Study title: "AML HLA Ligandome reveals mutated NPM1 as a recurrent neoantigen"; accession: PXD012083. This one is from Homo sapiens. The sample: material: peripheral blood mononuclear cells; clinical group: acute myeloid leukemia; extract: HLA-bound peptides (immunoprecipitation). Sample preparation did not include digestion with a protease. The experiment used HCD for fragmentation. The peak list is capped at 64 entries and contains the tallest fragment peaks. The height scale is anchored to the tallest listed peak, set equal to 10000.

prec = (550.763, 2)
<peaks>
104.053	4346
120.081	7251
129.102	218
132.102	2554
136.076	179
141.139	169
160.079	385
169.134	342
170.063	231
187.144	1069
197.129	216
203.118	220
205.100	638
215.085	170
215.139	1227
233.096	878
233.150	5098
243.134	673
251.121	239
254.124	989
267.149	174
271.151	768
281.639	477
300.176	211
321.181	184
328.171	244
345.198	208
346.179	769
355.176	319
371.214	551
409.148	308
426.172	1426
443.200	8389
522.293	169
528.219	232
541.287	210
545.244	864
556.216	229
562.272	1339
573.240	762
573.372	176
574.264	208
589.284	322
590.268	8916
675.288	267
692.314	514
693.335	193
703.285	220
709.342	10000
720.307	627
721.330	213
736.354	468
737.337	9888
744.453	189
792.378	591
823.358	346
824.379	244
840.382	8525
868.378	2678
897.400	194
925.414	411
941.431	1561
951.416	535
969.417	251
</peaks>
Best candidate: NRGDFFMTL
Conf.: 0.99
PTMs: none
Elemental formula: C49H73N13O14S
Calculated monoisotopic mass: 1099.5121 Da
Bond coverage: 7 of 8
Protein: Vacuolar protein sorting-associated protein 16 homolog (VPS16, Q9H269)
Position in protein: 586-594
Taxon: Homo sapiens
Precursor neutral mass: 1099.511 Da
Stretches of unproven order: N1-R2
Annotation: [(132.102, "y1 +L"), (233.150, "y2 +T"), (271.151, "b2 +NR"), (328.171, "b3 +G"), (443.200, "b4 +D"), (590.268, "b5 +F"), (737.337, "b6 +F"), (868.378, "b7 +M"), (969.417, "b8 +T"), (215.139, "y2-H2O"), (346.179, "y3-H2O"), (254.124, "b2-NH3"), (426.172, "b4-NH3"), (573.240, "b5-NH3"), (720.307, "b6-NH3"), (951.416, "b8-H2O"), (300.176, "a3"), (562.272, "a5"), (709.342, "a6"), (840.382, "a7"), (941.431, "a8"), (205.100, "internal-MT-CO"), (215.085, "internal-MT-H2O"), (233.096, "internal-MT"), (104.053, "imm(M)"), (120.081, "imm(F)")]